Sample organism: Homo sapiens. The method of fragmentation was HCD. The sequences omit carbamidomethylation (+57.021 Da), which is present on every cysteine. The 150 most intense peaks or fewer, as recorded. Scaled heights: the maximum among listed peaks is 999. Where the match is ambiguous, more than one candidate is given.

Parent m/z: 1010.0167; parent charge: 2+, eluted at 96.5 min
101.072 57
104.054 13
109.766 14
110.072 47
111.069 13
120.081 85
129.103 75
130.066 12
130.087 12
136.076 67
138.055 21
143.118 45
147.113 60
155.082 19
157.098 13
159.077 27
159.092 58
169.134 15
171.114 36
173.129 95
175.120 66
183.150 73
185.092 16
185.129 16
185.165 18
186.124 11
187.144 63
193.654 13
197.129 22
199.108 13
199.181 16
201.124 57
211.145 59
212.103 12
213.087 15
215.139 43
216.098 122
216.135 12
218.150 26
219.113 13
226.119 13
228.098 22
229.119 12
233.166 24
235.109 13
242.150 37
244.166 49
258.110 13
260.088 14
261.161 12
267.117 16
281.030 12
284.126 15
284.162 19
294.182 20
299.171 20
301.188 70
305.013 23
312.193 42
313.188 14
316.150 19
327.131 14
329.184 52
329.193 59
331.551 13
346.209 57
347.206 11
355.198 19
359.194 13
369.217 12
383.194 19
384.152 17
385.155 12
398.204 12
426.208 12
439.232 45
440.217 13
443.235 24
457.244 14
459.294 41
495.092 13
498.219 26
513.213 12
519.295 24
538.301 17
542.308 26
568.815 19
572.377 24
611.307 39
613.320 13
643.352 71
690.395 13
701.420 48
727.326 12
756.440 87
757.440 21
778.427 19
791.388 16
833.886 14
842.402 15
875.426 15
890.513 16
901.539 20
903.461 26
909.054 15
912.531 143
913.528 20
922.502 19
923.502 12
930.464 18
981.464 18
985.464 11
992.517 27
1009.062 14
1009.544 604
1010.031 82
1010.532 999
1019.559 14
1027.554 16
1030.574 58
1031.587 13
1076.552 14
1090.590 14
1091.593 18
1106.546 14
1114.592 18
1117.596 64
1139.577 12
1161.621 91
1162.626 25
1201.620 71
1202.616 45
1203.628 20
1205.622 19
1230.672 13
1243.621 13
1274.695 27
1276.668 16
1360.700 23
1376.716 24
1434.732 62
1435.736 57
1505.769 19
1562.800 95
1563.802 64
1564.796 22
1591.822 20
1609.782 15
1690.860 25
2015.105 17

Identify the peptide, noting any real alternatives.
SAGLQGACLMETVELLQAK
Confidence: very high
Also possible: n/a

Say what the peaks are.
  147.113 y1
  218.150 y2
  346.209 y3
  459.294 y4
  572.377 y5
  701.420 y6
  901.539 y8
  1030.574 y9
  1161.621 y10
  1274.695 y11
  1434.732 y12
  1505.769 y13
  1562.800 y14
  1690.860 y15
  159.077 b2
  216.098 b3
  329.184 b4
  457.244 b5
  129.103 y1-H2O
  130.087 y1-NH3
  201.124 y2-NH3
  439.232 b5-H2O
  440.217 b5-NH3
  727.326 b8-H2O
  301.188 a4
  242.150 int. AGL
  299.171 int. GLQ
  313.188 int. LQA
  101.072 Imm-Q
  104.054 Imm-M
  1162.626 y10 isotope
  1435.736 y12 isotope
  1563.802 y14 isotope
  1564.796 y14 2nd isotope

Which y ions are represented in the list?
y1, y2, y3, y4, y5, y6, y8, y9, y10, y11, y12, y13, y14 and y15.

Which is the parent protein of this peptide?
Dynactin subunit 2 (DCTN2, Q13561), residues 249 to 267.

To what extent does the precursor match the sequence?
A theoretical m/z of 1010.0161 puts the error at +0.6 ppm.

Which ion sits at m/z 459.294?
m/z 459.294, ion y4, the last 4 residues (LQAK), charge 1+.